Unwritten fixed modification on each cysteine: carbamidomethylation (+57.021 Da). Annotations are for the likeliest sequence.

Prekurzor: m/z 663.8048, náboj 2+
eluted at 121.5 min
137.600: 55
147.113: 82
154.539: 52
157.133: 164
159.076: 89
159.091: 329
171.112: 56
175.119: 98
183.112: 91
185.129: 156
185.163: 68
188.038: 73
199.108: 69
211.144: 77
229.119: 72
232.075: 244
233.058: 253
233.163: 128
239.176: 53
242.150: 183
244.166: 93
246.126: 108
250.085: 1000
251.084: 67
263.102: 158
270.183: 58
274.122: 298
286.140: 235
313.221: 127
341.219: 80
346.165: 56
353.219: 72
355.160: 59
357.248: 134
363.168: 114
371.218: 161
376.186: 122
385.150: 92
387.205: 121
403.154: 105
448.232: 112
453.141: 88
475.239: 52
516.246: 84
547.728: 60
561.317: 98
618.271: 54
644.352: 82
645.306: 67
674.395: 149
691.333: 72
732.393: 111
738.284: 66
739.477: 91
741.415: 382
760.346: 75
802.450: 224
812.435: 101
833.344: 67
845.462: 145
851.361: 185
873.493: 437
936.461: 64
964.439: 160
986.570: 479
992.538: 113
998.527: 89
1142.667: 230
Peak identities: y2+ +CA 250.085, y3+ +L 363.168, b2+ +LD 229.119, b3+ +G 286.140, b6+ +LYE 691.333, b7+ +C 851.361, b8+ +I 964.439, y2-H2O+ 232.075, b7-H2O+ 833.344
Plausible peptides:
1. LDGLYECILCA (confidence 99%)
Elemental formula: C57H91N13O19S2
Theoretical neutral mass: 1325.5996 Da
Mass error: -3.4 ppm
Share of listed intensity explained: 22%
Bonds covered: 6 of 10
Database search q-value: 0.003
Observed mass: 1325.595 Da
Peptide ends: one end was not made by the enzyme

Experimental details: Species sampled: Cricetulus griseus. The sample: strain: CHO-K1 (monoclonal antibody producing); material: cells; medium: SFM-II; treatment: 37 °C (no shift). Proteins were digested with trypsin. Peptides were fragmented with HCD and the spectra were recorded on Orbitrap Eclipse.